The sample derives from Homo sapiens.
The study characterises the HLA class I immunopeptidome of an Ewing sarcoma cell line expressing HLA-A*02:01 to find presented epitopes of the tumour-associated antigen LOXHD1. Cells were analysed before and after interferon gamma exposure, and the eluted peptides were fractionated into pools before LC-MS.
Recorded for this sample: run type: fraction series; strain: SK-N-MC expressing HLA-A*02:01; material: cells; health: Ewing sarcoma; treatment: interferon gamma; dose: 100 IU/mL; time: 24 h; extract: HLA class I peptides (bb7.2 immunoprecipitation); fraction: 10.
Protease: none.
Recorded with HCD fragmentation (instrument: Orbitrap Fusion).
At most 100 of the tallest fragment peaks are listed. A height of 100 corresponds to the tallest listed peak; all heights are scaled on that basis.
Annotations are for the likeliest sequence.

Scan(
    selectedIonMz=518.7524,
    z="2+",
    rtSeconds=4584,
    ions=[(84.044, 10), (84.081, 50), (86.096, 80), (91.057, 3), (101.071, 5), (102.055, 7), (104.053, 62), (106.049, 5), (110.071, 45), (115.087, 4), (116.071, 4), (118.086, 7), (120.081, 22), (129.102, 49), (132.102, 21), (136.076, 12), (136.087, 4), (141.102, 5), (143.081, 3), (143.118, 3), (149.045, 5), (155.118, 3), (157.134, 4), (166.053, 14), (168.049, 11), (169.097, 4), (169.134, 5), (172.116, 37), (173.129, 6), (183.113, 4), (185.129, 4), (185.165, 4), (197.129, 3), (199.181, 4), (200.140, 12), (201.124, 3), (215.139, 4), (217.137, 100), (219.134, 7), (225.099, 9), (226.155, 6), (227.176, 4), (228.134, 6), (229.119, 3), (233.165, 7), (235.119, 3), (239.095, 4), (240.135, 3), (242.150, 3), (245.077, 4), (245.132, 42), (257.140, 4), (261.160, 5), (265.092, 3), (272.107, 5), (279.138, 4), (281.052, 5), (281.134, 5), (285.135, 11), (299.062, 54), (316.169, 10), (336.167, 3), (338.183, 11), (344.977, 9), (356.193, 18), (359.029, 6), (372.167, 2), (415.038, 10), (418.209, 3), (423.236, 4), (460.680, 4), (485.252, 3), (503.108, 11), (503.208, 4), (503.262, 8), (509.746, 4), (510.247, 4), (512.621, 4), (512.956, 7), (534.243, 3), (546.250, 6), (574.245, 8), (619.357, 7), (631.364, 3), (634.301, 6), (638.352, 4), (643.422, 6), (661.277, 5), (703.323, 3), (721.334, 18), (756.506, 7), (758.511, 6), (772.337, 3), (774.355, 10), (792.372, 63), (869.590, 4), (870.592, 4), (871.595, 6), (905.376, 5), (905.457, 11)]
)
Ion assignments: 217.137 a2, 86.096 immonium L/I, 792.372 y7, 104.053 immonium M, 110.071 immonium H, 245.132 b2, 120.081 immonium F, 132.102 y1, 721.334 y6, 356.193 y3, 905.457 y8, 285.135 int(FH), 338.183 y3-H2O, 774.355 y7-H2O, 316.169 b3, 225.099 int(HS), 503.262 y4, 219.134 y2, 634.301 y5, 510.247 precursor-H2O^2 iso1, 503.208 int(SMFH), 257.140 int(FH-CO), 157.134 int(LA-CO), 185.129 int(LA), 509.746 precursor-H2O^2, 485.252 y4-H2O, 201.124 y2-H2O, 534.243 b5, 703.323 y6-H2O, 372.167 int(FHS)
Suggested sequence: MLASMFHSL - very high, 99%
Modifications: none
Calculated monoisotopic mass: 1035.4882 Da
Explained intensity: 52%
Bonds covered: 8 of 8
Order not shown by the fragments: none